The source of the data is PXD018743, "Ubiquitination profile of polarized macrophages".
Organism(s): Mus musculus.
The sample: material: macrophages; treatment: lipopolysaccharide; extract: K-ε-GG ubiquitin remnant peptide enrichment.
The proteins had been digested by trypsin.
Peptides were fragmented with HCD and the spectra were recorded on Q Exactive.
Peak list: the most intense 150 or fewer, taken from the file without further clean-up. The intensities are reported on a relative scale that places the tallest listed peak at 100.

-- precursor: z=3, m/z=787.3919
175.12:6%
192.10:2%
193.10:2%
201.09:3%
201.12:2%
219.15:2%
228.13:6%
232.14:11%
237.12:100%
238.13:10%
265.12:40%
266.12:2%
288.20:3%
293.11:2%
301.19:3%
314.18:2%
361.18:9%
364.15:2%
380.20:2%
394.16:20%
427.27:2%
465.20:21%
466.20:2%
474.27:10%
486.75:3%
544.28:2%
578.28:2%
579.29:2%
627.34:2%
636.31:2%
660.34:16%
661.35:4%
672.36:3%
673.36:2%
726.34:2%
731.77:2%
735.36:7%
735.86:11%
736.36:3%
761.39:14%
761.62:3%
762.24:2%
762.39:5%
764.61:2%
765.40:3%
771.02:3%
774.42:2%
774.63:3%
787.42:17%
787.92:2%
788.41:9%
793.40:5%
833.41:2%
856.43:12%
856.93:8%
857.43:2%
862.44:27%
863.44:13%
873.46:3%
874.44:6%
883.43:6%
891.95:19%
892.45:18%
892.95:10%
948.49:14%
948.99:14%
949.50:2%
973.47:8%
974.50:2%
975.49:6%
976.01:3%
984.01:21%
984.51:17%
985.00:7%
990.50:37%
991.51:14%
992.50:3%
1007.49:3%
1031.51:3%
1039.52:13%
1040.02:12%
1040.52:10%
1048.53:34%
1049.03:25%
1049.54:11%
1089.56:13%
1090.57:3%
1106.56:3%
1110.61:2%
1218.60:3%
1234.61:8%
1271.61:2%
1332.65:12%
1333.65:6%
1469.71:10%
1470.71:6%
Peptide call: TYEAIAK[GG]HNEVQTTWLEGR (99%)
Mods: a diglycine remnant of ubiquitin on K7 | Molecular formula: C103H158N30O34 | Error: -0.8 ppm | Share of listed intensity explained: 86% | Organism: Mus musculus | Observed mass: 2359.154 Da
Fragment ions: 175.12: y_1, 201.09: internal-EA, 228.13: internal-VQ, 232.14: y_2, 237.12: a_2, 238.13: a_2 13C, 265.12: b_2, 266.12: b_2 13C, 293.11: internal-YE, 361.18: y_3, 364.15: internal-YEA, 380.20: internal-K[GG]H, 394.16: b_3, 427.27: internal-IAK[GG], 465.20: b_4, 466.20: b_4 13C, 474.27: y_4, 486.75: y_8-H2O(2+), 578.28: b_5, 636.31: b_10(2+), 660.34: y_5, 661.35: y_5 13C, 726.34: y_12-H2O(2+), 735.36: y_12(2+), 735.86: y_12(2+) 13C, 736.36: y_12(2+) 13C2, 761.39: y_6, 762.39: y_6 13C, 856.43: y_13(2+), 856.93: y_13(2+) 13C, 857.43: y_13(2+) 13C2, 862.44: y_7, 863.44: y_7 13C, 874.44: b_7-NH3, 883.43: y_14-NH3(2+), 891.95: y_14(2+), 892.45: y_14(2+) 13C, 892.95: y_14(2+) 13C2, 948.49: y_15(2+), 948.99: y_15(2+) 13C, 949.50: y_15(2+) 13C2, 973.47: y_8-NH3, 975.49: y_16-NH3(2+), 984.01: y_16(2+), 984.51: y_16(2+) 13C, 990.50: y_8, 991.51: y_8 13C, 992.50: y_8 13C2, 1039.52: y_17-H2O(2+), 1040.02: y_17-H2O(2+) 13C, 1040.52: y_17-H2O(2+) 13C2, 1048.53: y_17(2+), 1049.03: y_17(2+) 13C, 1049.54: y_17(2+) 13C2, 1089.56: y_9, 1090.57: y_9 13C, 1218.60: y_10, 1271.61: b_10, 1332.65: y_11, 1333.65: y_11 13C, 1469.71: y_12, 1470.71: y_12 13C